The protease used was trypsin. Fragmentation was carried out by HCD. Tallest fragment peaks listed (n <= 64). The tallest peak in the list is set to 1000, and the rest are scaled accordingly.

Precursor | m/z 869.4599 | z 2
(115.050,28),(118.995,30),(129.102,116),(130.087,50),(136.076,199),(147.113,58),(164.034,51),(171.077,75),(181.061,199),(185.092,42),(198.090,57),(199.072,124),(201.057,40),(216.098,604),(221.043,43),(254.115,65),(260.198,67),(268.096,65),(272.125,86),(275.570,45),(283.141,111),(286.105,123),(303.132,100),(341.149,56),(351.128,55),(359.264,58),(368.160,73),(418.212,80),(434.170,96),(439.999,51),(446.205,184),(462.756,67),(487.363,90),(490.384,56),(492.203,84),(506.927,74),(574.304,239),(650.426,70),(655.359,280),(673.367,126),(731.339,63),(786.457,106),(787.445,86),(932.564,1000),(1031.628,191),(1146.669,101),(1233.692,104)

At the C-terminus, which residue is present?
Lysine, written K.

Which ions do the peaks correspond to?
147.11 [y1], 260.20 [y2], 359.26 [y3], 487.36 [y4], 650.43 [y5], 932.56 [y8], 1031.63 [y9], 1146.67 [y10], 1233.69 [y11], 216.10 [b2], 303.13 [b3], 129.10 [y1-H2O], 130.09 [y1-NH3], 198.09 [b2-H2O], 199.07 [b2-NH3], 286.11 [b3-NH3], 731.34 [b14-NH3++], 283.14 [internal-PAN], 446.21 [internal-PANY], 574.30 [internal-PANYK], 673.37 [internal-PANYKV], 136.08 [imm. Y]

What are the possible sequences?
1) SQSTTSDVPANYKVIK	high

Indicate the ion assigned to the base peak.
m/z: 932.564 | Ion: y8 | Description: the last 8 residues (PANYKVIK), charge 1+

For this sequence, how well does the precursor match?
Expected m/z 869.4545; deviation +6.2 ppm.